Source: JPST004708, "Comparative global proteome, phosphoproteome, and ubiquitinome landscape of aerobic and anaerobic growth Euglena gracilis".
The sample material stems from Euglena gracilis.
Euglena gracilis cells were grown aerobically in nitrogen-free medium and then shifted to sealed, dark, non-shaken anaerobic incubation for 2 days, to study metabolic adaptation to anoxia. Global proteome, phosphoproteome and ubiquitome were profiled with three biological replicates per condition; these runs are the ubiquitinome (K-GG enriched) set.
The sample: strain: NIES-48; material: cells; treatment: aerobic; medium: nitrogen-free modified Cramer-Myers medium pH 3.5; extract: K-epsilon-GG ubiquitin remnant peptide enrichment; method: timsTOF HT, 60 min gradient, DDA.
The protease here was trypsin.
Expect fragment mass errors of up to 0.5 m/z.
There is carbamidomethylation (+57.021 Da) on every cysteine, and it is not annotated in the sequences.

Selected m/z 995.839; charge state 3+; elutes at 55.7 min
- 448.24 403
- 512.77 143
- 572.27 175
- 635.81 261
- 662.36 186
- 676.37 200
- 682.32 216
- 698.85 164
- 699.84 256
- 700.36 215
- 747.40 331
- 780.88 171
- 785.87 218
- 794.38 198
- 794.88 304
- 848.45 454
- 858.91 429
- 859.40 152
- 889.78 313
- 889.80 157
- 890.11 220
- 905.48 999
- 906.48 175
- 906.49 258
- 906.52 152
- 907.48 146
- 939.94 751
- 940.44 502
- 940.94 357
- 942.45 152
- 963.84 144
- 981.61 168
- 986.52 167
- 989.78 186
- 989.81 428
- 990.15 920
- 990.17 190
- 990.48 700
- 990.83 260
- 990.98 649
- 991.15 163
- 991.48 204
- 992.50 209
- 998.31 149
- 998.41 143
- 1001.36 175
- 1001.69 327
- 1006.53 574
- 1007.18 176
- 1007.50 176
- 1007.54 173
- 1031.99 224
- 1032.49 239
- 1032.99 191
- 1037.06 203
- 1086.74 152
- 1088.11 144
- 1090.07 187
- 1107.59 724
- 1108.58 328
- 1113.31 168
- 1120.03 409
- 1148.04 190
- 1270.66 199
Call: GFDPWGFAKPEELLQYTTGTADITLSK (probable)
Molecular formula: C138H205N31O43 | Calculated mass: 2984.4808 Da | Bonds covered: 12 of 26 | Protein: Chloroplast light-harvesting protein CP29 Lhcb4 (A4QPH7) | Order not fixed by the main ion series: G1-D3, P4-F7, A8-P10, E11-L14, D22-I23, T24-K27
Annotated peaks:
- 448.24 403 y4
- 512.77 143 ?
- 572.27 175 ?
- 635.81 261 y12^2
- 662.36 186 ?
- 676.37 200 y6
- 682.32 216 ?
- 698.85 164 ?
- 699.84 256 y13^2
- 700.36 215 ?
- 747.40 331 y7
- 780.88 171 ?
- 785.87 218 ?
- 794.38 198 ?
- 794.88 304 b14^2
- 848.45 454 y8
- 858.91 429 b15^2
- 859.40 152 ?
- 889.78 313 y24^3
- 889.80 157 ?
- 890.11 220 ?
- 905.48 999 y9
- 906.48 175 y9 13C
- 906.49 258 ?
- 906.52 152 ?
- 907.48 146 ?
- 939.94 751 b16^2
- 940.44 502 ?
- 940.94 357 ?
- 942.45 152 y17^2
- 963.84 144 ?
- 981.61 168 b17-H2O^2 or y18-H2O^2
- 986.52 167 ?
- 989.78 186 ?
- 989.81 428 ?
- 990.15 920 ?
- 990.17 190 ?
- 990.48 700 y18^2 or b17^2
- 990.83 260 ?
- 990.98 649 ?
- 991.15 163 ?
- 991.48 204 ?
- 992.50 209 ?
- 998.31 149 ?
- 998.41 143 ?
- 1001.36 175 ?
- 1001.69 327 ?
- 1006.53 574 y10
- 1007.18 176 ?
- 1007.50 176 ?
- 1007.54 173 ?
- 1031.99 224 b18-H2O^2
- 1032.49 239 ?
- 1032.99 191 ?
- 1037.06 203 ?
- 1086.74 152 ?
- 1088.11 144 ?
- 1090.07 187 y20^2
- 1107.59 724 y11
- 1108.58 328 y11 13C
- 1113.31 168 ?
- 1120.03 409 b20^2
- 1148.04 190 ?
- 1270.66 199 y12